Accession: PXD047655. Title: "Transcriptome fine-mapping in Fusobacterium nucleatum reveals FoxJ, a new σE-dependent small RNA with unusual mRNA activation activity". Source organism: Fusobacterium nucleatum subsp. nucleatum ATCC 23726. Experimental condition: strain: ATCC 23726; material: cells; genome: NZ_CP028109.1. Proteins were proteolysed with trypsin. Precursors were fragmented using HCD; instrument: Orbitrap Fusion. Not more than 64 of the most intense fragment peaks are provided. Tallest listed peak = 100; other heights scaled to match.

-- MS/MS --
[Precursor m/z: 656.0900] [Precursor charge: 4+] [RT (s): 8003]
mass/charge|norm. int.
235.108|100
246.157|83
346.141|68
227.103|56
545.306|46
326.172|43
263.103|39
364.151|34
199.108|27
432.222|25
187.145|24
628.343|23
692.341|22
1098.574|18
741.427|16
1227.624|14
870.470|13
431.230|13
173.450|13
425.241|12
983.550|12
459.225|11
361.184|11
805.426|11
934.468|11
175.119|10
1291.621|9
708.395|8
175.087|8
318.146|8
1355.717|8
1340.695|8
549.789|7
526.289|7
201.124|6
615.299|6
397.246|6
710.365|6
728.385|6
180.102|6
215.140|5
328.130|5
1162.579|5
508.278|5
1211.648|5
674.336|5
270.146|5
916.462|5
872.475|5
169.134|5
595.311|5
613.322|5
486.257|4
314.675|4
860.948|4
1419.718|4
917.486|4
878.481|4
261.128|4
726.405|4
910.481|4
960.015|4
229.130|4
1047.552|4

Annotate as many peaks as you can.
y1 = 175.12; TI-CO internal = 187.15; PE-CO internal = 199.11; VT internal = 201.12; TI internal = 215.14; PE internal = 227.10; y2-NH3 = 229.13; a2 = 235.11; y2 = 246.16; LM(ox) internal = 261.13; b2 = 263.10; PEV internal = 326.17; b3-H2O = 346.14; y3 = 361.18; b3 = 364.15; PEVV internal = 425.24; y4 = 432.22; b4-H2O = 459.23; IKED internal = 486.26; PEVVT internal = 526.29; y5 = 545.31; PEVVTS internal = 613.32; y6-CH4SO = 628.34; y6-H2O = 674.34; y6 = 692.34; y12++ = 710.37; y7-CH4SO = 741.43; y7 = 805.43; y15++ = 860.95; y8-CH4SO = 870.47; y16-CH4SO++ = 878.48; y16++ = 910.48; y8-H2O = 916.46; y8 = 934.47; y17++ = 960.02; y9-CH4SO = 983.55; y9 = 1047.55; y10 = 1162.58; y11-CH4SO = 1227.62; y11 = 1291.62; y12-CH4SO = 1355.72; y12 = 1419.72

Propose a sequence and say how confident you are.
- DFTIPEVVTSIKEDIELM(ox)LADAR (prob. 99%)

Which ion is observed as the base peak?
The peak at m/z 235.108 is a2: the first 2 residues (DF), charge 1+, minus CO.

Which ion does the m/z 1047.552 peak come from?
m/z 1047.552: y9, the last 9 residues (IELMLADAR), charge 1+.

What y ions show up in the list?
y1, y2, y3, y4, y5, y6, y7, y8, y9, y10, y11, y12, y15, y16 and y17.